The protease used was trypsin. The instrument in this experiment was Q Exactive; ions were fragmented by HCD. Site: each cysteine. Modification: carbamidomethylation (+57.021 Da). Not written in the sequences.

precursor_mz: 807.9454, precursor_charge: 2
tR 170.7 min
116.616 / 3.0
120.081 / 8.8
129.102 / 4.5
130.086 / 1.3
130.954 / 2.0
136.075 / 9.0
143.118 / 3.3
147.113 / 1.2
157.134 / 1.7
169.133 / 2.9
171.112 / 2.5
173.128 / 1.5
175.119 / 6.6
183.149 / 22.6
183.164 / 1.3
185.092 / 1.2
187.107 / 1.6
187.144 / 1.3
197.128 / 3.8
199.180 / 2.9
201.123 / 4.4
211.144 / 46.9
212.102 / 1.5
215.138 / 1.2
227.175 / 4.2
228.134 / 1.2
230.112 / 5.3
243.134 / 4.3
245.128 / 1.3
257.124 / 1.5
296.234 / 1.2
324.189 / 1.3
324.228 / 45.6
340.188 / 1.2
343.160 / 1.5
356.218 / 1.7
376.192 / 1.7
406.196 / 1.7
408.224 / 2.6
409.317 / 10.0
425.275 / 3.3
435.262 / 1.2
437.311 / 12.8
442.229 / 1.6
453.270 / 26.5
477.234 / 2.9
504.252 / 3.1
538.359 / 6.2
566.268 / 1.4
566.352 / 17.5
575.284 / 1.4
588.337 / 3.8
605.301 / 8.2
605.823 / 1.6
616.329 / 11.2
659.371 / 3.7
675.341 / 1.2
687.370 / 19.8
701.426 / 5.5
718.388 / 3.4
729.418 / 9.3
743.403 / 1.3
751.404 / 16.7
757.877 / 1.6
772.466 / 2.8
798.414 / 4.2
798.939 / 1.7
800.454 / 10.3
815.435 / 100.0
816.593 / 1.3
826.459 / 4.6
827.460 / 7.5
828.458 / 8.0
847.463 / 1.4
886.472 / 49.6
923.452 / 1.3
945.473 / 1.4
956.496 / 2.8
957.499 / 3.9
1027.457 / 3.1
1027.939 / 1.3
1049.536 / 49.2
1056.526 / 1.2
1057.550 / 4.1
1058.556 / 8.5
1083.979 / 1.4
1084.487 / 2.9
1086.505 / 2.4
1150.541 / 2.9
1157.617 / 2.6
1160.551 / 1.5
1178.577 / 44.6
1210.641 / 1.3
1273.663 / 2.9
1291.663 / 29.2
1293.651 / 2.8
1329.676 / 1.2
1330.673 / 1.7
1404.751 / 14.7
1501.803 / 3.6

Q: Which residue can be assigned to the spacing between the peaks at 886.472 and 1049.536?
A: Spacing 163.064 -> tyrosine (Y), residue mass 163.063.

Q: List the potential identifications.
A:
1. IPLLEYAPITQNSR - 99%

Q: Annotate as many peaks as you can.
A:
m/z 815.435: y7+
m/z 886.472: y8+
m/z 1049.536: y9+
m/z 211.144: b2+
m/z 324.228: b3+
m/z 1178.577: y10+
m/z 1291.663: y11+
m/z 453.270: int. PLLE
m/z 183.149: a2+
m/z 687.370: int. PLLEYA
m/z 566.352: b5+
m/z 751.404: y13++
m/z 1404.751: y12+
m/z 437.311: b4+
m/z 616.329: int. PLLEY
m/z 800.454: b7+
m/z 409.317: a4+
m/z 729.418: b6+
m/z 136.075: immonium Y
m/z 605.301: y5+
m/z 175.119: y1+
m/z 538.359: a5+
m/z 701.426: a6+
m/z 230.112: int. TQ
m/z 243.134: int. LE
m/z 227.175: int. LL
m/z 798.414: y7-NH3+
m/z 197.128: int. IT-H2O
m/z 1501.803: y13+
m/z 718.388: y6+
m/z 504.252: y4+
m/z 199.180: int. LL-CO
m/z 1273.663: y11-H2O+
m/z 477.234: int. LEYA
m/z 408.224: y7++
m/z 356.218: int. LLE
m/z 406.196: int. LEY
m/z 798.939: prec-H2O++
m/z 376.192: y3+
m/z 212.102: int. TQ-H2O
m/z 187.144: int. IT-CO
m/z 215.138: int. IT
m/z 296.234: a3+

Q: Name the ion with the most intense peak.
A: At m/z 815.435 the ion is y7+, which denotes the last 7 residues (PITQNSR), charge 1+.